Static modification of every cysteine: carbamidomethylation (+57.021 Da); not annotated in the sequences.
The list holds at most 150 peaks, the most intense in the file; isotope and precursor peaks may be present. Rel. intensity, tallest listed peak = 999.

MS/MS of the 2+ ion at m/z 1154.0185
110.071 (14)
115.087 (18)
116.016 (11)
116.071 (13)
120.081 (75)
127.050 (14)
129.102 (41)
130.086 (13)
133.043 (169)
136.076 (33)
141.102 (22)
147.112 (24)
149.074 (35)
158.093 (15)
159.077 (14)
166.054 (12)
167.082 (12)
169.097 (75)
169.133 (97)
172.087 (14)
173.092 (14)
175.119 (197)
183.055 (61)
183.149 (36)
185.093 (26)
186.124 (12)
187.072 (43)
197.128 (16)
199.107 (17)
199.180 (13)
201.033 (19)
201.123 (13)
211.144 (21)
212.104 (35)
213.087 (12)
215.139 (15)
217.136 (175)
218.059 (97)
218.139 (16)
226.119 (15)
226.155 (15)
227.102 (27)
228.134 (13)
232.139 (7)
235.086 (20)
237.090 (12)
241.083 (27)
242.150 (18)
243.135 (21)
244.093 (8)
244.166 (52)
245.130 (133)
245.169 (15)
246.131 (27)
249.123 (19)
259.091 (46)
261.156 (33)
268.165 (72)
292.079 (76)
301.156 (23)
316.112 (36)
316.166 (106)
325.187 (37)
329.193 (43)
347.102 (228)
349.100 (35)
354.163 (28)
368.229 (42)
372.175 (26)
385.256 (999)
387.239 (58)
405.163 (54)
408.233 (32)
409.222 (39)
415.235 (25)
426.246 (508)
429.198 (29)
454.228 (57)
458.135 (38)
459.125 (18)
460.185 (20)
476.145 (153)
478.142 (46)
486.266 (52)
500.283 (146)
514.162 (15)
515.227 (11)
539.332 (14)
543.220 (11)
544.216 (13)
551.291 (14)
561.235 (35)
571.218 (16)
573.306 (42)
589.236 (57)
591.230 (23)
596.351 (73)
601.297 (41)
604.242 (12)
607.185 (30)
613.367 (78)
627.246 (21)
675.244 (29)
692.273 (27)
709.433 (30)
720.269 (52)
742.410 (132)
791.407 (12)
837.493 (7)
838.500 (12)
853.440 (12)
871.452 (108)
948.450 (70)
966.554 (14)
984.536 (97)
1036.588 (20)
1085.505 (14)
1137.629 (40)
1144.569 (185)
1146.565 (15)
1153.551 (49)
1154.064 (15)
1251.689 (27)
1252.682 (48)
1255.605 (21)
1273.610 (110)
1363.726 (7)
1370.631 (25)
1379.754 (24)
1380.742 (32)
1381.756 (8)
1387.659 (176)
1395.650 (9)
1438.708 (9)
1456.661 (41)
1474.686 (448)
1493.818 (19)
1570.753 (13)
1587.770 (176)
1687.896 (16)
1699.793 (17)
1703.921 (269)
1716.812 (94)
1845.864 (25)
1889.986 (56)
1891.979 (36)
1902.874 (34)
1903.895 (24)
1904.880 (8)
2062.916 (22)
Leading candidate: IMCGEELSNECLEEIDPIR
Probability: 99%
Precursor mass error: -0.2 ppm
Backbone bonds with an ion: 16 of 18
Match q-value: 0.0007
Order not shown by the fragments: I1-M2, P17-I18
Marked peaks:
133.043  immonium C(cam)
158.093  y(1)-NH3
159.077  int GE-CO
175.119  y(1)
183.149  int PI-CO
185.093  int DP-CO
187.072  int GE
201.123  int LS
211.144  int PI
213.087  int DP
215.139  int EL-CO
217.136  a(2)
218.059  int CG
218.139  a(2) 13C
241.083  int EE-H2O
243.135  int EL
244.093  int NE
245.130  b(2)
246.131  b(2) 13C
259.091  int EE
292.079  int MC
316.112  int GEE
347.102  int CGE
349.100  int MCG
368.229  y(3)-NH3
372.175  int EEL
385.256  y(3)
405.163  b(3)
429.198  int GEEL
476.145  int CGEE
478.142  int MCGE
500.283  y(4)
591.230  b(5)
613.367  y(5)
692.273  a(6)
720.269  b(6)
742.410  y(6)
853.440  y(7)-H2O
871.452  y(7)
984.536  y(8)
1144.569  y(9)
1255.605  y(10)-H2O
1273.610  y(10)
1370.631  y(11)-NH3
1387.659  y(11)
1474.686  y(12)
1570.753  y(13)-NH3
1587.770  y(13)
1699.793  y(14)-NH3
1716.812  y(14)
1845.864  y(15)
1902.874  y(16)
2062.916  y(17)

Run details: The study covers Spodoptera frugiperda and Trichoplusia ni. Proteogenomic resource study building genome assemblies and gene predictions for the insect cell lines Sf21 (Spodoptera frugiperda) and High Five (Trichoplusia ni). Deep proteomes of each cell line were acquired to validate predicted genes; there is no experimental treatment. Sample conditions: strain: Sf21; material: cells; extract: tryptic peptides, high pH reversed-phase prefractionated; method: MaxQuant Andromeda peak list, HCD FTMS. Protease: trypsin. Processing: isotope clusters collapsed and converted to charge 1; other peaks left as measured.